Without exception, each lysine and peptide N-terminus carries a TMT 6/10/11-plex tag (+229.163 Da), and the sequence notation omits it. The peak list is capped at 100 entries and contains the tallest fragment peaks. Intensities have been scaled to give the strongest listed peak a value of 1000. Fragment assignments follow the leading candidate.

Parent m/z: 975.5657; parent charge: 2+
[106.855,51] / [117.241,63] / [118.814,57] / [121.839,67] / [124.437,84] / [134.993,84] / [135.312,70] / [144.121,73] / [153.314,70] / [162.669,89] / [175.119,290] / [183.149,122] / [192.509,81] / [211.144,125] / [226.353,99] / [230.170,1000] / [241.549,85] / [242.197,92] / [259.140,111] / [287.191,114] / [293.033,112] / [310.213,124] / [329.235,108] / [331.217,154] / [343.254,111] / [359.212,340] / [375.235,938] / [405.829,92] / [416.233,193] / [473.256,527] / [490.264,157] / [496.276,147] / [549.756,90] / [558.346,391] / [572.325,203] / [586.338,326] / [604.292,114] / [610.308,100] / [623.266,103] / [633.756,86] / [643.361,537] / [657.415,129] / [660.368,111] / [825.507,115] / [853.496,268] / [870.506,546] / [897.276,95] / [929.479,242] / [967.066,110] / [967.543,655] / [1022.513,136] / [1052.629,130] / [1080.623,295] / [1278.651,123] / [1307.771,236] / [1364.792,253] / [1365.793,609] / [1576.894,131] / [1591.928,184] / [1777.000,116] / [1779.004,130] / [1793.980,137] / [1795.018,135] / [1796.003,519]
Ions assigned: 175.119 y1; 375.235 y3; 490.264 y4; 660.368 y6; 870.506 y8; 1307.771 y12; 1364.792 y13; 1591.928 y16; 359.212 b1; 416.233 b2; 473.256 b3; 586.338 b4; 643.361 b5; 853.496 b7; 967.543 b8; 1080.623 b9; 259.140 y2-NH3; 331.217 a1; 558.346 a4; 825.507 a7; 1052.629 a9; 183.149 PL-CO internal; 211.144 PL internal; 310.213 PLV internal; 496.276 PLVAD internal; 230.170 tag ion
Suggested sequence: EGGLGPLNIPLVADVTR
Probability: 0.99
Mods: only the fixed ones
Elemental formula: C84[13C]4H149N22[15N]O26
Calculated monoisotopic mass: 1949.1149 Da
Error: +1.0 ppm
Explained intensity: 63%
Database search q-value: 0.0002
Precursor neutral mass: 1949.117 Da

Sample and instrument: Derived from Canis lupus familiaris. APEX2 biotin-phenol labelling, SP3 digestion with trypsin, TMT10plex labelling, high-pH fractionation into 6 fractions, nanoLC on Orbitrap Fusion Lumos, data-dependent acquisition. Experimental condition: strain: MDCK-II. Digestion of the proteins employed trypsin. Instrument | Orbitrap Fusion Lumos.